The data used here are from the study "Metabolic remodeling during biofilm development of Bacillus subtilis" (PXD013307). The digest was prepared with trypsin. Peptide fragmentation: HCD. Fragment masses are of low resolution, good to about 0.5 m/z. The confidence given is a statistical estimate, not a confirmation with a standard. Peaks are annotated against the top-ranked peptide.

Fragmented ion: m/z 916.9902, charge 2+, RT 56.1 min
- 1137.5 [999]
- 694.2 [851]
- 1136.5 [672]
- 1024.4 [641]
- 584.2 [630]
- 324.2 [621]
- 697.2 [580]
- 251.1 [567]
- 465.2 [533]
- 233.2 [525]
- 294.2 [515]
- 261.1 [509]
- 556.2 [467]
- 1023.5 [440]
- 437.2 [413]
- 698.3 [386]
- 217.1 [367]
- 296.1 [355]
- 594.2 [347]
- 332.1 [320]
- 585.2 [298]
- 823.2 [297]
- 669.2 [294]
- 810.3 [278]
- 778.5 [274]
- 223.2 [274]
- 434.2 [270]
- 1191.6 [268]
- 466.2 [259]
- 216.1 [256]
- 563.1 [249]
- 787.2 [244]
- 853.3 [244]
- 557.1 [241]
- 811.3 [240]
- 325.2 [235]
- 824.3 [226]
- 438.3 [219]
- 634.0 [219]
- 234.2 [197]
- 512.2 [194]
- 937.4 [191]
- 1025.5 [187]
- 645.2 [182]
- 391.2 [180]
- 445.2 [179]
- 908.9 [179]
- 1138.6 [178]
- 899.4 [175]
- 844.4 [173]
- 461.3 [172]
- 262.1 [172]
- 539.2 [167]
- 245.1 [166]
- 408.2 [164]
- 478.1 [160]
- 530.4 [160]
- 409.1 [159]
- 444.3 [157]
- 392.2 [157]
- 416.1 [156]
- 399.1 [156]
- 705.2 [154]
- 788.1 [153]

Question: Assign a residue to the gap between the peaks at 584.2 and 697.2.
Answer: Taking the difference yields 113.0, in agreement with leucine or isoleucine (L/I), residue mass 113.1.

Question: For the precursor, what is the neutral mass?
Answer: 1831.966 Da, from (m/z − 1.00728) × 2.

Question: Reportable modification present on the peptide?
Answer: The answer is no.

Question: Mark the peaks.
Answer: b2 261.1, y2 294.2, y3 408.2, y4 465.2, y9^2+ 512.2, a4 or b9^2+ 556.2, b4 584.2, b4 iso1 585.2, y5 594.2, a5 669.2, b5 697.2, y6-NH3 705.2, b6 810.3, y7 823.2, y9 1023.5, y10 1136.5

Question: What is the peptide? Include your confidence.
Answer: FLWHLLSLTQEGNFK - firm

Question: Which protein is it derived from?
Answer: ATP-dependent protease PrkA (prkA, P39134), residues 263 to 277.

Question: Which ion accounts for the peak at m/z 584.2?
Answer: The peak at m/z 584.2 is b4: the first 4 residues (FLWH), charge 1+.

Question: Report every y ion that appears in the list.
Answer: y2, y3, y4, y5, y7, y9 and y10.

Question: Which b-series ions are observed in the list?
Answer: b2, b4, b5 and b6.